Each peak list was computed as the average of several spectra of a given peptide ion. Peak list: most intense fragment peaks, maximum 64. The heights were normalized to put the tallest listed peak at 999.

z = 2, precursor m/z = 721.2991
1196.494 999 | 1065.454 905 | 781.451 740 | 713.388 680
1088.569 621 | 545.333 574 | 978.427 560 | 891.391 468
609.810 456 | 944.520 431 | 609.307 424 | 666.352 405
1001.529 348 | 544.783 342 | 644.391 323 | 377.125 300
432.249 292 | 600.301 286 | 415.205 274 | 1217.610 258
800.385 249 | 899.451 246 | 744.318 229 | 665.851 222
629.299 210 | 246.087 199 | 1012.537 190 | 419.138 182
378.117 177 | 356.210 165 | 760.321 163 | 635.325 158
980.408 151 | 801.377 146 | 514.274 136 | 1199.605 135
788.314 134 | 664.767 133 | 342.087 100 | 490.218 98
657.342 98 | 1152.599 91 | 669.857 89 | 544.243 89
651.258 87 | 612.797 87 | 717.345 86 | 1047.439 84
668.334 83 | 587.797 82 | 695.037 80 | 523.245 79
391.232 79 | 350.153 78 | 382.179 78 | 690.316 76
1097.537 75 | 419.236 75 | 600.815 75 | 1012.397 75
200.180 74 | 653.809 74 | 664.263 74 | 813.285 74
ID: NMMSSFDDVHMK [0.99]
Mods: none
Monoisotopic mass: 1440.5836 Da
Explained intensity: 30%
Fragment matches:
1196.494 999 [y10] | 1065.454 905 [y9] | 781.451 740 [?] | 713.388 680 [?]
1088.569 621 [?] | 545.333 574 [?] | 978.427 560 [y8] | 891.391 468 [y7]
609.810 456 [?] | 944.520 431 [?] | 609.307 424 [?] | 666.352 405 [?]
1001.529 348 [?] | 544.783 342 [?] | 644.391 323 [?] | 377.125 300 [b3]
432.249 292 [?] | 600.301 286 [?] | 415.205 274 [y3] | 1217.610 258 [?]
800.385 249 [?] | 899.451 246 [?] | 744.318 229 [y6] | 665.851 222 [?]
629.299 210 [y5] | 246.087 199 [b2] | 1012.537 190 [?] | 419.138 182 [?]
378.117 177 [?] | 356.210 165 [?] | 760.321 163 [?] | 635.325 158 [?]
980.408 151 [?] | 801.377 146 [?] | 514.274 136 [y4] | 1199.605 135 [?]
788.314 134 [?] | 664.767 133 [?] | 342.087 100 [?] | 490.218 98 [?]
657.342 98 [?] | 1152.599 91 [?] | 669.857 89 [?] | 544.243 89 [?]
651.258 87 [?] | 612.797 87 [?] | 717.345 86 [?] | 1047.439 84 [y9-H2O]
668.334 83 [?] | 587.797 82 [?] | 695.037 80 [?] | 523.245 79 [?]
391.232 79 [?] | 350.153 78 [?] | 382.179 78 [?] | 690.316 76 [?]
1097.537 75 [?] | 419.236 75 [?] | 600.815 75 [?] | 1012.397 75 [?]
200.180 74 [?] | 653.809 74 [?] | 664.263 74 [y11 2+] | 813.285 74 [b7]

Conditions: Species of origin: Zea mays. For these spectra the fragmentation method was CID.